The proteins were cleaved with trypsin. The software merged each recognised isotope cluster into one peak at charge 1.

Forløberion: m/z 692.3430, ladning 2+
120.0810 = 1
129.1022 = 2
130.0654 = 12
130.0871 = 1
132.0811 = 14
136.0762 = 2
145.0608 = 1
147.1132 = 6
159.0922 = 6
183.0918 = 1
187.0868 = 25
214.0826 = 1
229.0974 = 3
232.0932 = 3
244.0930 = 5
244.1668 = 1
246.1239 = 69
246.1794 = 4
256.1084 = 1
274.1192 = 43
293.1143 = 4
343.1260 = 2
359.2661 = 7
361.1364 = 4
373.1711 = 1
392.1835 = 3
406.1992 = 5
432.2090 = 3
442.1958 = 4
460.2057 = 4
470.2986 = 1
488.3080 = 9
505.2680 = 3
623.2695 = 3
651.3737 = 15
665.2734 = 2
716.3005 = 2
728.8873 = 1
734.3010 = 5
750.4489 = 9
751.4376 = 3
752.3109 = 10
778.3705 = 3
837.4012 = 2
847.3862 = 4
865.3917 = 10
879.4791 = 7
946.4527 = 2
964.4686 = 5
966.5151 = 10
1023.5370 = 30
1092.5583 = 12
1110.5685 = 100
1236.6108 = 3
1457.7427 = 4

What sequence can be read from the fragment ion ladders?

The precursor is at m/z 692.3430, its charge is 2+, and its neutral mass is 1382.671 Da.

The y ladder begins at 19.018 (water plus a proton) and is read from the C-terminus:
y1 147.1132: +128.0954 = K
y2 246.1794: +99.0662 = V
y3 359.2661: +113.0867 = L/I
y4 488.3080: +129.0419 = E
y5 651.3737: +163.0657 = Y
y7 879.4791: +228.1054 = maybe D + L/I, or E + V, or M + P, or N + N; order not shown
y8 966.5151: +87.0360 = S
y9 1023.5370: +57.0219 = G
y10 1110.5685: +87.0315 = S
Spacing between the final y ion and MH+: 273.11 = maybe C(+57.02) + L/I, or S + W; order not shown

So far the sequence reads [273.11]SGS[228.1054]YELVK, with masses in place of the unread parts. L = Leu or Ile.

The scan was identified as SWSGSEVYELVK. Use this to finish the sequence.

The gap of 273.11 is SW, calculated 273.111.
The gap of 228.1054 is EV, calculated 228.111.
Whole peptide: calculated 1382.672 Da, measured 1382.671.

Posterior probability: 0.99
Assigned peaks:
147.1132: y(1)
246.1794: y(2)
359.2661: y(3)
488.3080: y(4)
651.3737: y(5)
879.4791: y(7)
966.5151: y(8)
1023.5370: y(9)
1110.5685: y(10)
274.1192: b(2)
129.1022: y(1)-H2O
130.0871: y(1)-NH3
470.2986: y(4)-H2O
1092.5583: y(10)-H2O
256.1084: b(2)-H2O
246.1239: a(2)
145.0608: internal SG
214.0826: internal SGS-H2O
232.0932: internal SGS
293.1143: internal YE
361.1364: internal SGSE
373.1711: internal GSEV
392.1835: internal EVY
406.1992: internal YEL
505.2680: internal VYEL
136.0762: imm(Y)
159.0922: imm(W)